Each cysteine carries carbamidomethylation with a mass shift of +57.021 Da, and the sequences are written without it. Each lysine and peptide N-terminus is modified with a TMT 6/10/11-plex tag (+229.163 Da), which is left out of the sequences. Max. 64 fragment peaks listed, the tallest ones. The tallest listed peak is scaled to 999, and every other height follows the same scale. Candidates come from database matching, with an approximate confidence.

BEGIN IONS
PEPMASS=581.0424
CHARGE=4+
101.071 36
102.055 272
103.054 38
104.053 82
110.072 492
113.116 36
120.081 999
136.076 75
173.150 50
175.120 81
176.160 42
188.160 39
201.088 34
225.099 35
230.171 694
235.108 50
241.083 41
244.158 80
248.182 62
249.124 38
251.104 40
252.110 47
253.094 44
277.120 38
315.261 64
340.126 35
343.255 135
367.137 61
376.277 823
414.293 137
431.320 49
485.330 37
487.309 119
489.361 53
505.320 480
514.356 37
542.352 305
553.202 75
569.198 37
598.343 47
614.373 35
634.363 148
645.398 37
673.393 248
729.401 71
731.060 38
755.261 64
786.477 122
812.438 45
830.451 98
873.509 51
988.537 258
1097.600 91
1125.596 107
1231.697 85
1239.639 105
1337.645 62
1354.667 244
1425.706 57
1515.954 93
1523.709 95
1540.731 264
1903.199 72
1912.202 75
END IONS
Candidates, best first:
1. LAQMISDHNDADFEEK - almost certain
Modified residues: only the fixed ones
Precursor error: -0.3 ppm
Bond coverage: 15 of 15
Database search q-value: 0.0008
Taxon: Homo sapiens
Neutral mass: 2320.140 Da
Order taken from the database: none
Ion assignments:
- y1 +K, 376.277
- y2 +E, 505.320
- y3 +E, 634.363
- b1 +L, 343.255
- b2 +A, 414.293
- b3 +Q, 542.352
- b4 +M, 673.393
- b5 +I, 786.477
- b6 +S, 873.509
- b7 +D, 988.537
- b8 +H, 1125.596
- b9 +N, 1239.639
- b10 +D, 1354.667
- b11 +A, 1425.706
- b12 +D, 1540.731
- y2-H2O, 487.309
- y2-H2O^2, 244.158
- b10-NH3, 1337.645
- b12-NH3, 1523.709
- a1, 315.261
- a3, 514.356
- a4, 645.398
- a8, 1097.600
- int. DH-CO, 225.099
- int. FE-CO, 249.124
- int. HN, 252.110
- int. DH, 253.094
- int. FE, 277.120
- int. SDH, 340.126
- int. DHN, 367.137
- imm. Q, 101.071
- imm. E, 102.055
- imm. M, 104.053
- imm. H, 110.072
- imm. F, 120.081
- whole tag, 230.171

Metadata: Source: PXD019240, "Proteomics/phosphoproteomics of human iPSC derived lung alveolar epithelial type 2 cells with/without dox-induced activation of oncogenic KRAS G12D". Sample from Homo sapiens. The sample: strain: iPSC line with NKX2-1 GFP and SFTPC tdTomato reporters; material: iPSC-derived alveolar epithelial type 2 cells; genotype: doxycycline-inducible KRAS G12D in AAVS1; extract: whole proteome; tmt mix: doxycycline vs vehicle. The peptides come from proteins digested with trypsin. Instrument for these spectra: Q Exactive HF-X. Where isotope peaks gave a fragment's charge, it was converted to its singly charged m/z.